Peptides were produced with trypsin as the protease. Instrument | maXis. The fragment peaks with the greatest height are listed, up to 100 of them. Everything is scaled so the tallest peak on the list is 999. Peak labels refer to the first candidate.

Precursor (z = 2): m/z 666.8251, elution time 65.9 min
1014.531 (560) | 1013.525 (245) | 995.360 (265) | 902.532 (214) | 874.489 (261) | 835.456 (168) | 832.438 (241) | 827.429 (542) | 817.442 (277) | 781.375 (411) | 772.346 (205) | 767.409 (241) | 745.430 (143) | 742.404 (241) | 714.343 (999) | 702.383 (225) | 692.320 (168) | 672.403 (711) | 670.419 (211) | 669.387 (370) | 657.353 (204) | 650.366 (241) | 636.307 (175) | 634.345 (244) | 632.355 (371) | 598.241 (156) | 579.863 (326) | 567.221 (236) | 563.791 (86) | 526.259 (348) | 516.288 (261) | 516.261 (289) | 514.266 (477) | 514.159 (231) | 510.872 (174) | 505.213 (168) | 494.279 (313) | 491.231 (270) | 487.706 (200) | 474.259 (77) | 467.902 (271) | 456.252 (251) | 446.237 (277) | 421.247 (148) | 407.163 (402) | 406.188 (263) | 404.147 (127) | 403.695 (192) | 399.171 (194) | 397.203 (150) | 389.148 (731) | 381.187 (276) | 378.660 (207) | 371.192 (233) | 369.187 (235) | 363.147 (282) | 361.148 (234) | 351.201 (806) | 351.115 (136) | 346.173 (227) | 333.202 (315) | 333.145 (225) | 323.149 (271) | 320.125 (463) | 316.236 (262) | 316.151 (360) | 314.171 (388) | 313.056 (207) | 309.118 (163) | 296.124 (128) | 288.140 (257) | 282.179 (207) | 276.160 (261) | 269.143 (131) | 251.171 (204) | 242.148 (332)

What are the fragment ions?
- y3, 351.201
- y4, 514.266
- y6, 714.343
- y7, 827.429
- y9, 1013.525
- b3, 320.125
- b4, 407.163
- b4-H2O, 389.148
- internal-IAE, 314.171

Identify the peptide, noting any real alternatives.
DGFSVIAEYFGK
ID confidence: firm, 99%